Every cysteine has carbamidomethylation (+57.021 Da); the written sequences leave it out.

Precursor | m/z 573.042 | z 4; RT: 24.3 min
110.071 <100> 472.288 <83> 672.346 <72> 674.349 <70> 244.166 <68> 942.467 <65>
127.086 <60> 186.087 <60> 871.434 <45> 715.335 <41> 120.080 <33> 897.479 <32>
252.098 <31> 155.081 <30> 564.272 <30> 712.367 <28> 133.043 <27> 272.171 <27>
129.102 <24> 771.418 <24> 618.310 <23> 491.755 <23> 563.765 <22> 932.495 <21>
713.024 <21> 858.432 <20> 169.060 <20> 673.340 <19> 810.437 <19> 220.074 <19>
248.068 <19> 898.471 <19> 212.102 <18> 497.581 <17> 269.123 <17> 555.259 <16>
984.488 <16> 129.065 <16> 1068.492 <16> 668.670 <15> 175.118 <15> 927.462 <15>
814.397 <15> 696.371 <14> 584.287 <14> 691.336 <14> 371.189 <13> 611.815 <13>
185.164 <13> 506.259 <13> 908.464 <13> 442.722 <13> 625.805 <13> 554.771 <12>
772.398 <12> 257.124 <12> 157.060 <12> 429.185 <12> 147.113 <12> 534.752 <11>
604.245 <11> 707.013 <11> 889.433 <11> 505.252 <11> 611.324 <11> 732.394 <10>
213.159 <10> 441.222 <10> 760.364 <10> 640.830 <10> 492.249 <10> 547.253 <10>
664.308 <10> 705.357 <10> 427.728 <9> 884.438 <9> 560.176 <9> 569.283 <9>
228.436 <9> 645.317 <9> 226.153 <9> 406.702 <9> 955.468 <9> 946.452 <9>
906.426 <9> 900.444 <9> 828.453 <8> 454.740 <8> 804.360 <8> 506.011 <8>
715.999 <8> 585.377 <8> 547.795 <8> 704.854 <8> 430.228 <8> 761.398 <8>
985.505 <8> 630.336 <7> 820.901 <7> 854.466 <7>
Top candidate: GPNPAHGHLQLVCHVSGFHPK
Probability correct: 99%
PTMs: only the fixed ones
Calculated mass: 2288.1385 Da
Share of listed intensity explained: 43%
Matched peaks: 110.071 -> imm H; 672.346 -> y6; 674.349 -> y18³⁺; 244.166 -> y2; 127.086 -> a2; 120.080 -> imm F; 252.098 -> b3-NH3; 155.081 -> b2; 712.367 -> y19³⁺; 133.043 -> imm C(cam); 129.102 -> y1-H2O; 771.418 -> y7; 618.310 -> y16³⁺; 858.432 -> y15²⁺; 269.123 -> b3; 1068.492 -> y9; 584.287 -> y10²⁺; 691.336 -> b13²⁺; 506.259 -> y18⁴⁺ 13C; 908.464 -> y8; 429.185 -> internal SGFH; 147.113 -> y1; 534.752 -> y9²⁺; 505.252 -> b10²⁺; 611.324 -> b12²⁺; 441.222 -> b9²⁺; 640.830 -> y11²⁺; 705.357 -> y12²⁺ 13C; 226.153 -> y2-H2O; 946.452 -> b18-NH3²⁺; 454.740 -> y8²⁺; 506.011 -> y18⁴⁺; 704.854 -> y12²⁺; 761.398 -> y13²⁺

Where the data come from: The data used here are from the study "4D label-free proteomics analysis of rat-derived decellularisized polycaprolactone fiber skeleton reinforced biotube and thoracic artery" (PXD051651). In terms of species, the sample is from Rattus norvegicus. The study profiles the proteins in two decellularized rat-derived scaffolds to judge their capacity to induce vascular regeneration as vascular grafts. It compares a decellularized polycaprolactone fiber skeleton reinforced biotube with decellularized thoracic artery using label-free proteomics. The proteins were cleaved with trypsin. Acquired on Orbitrap Fusion with HCD.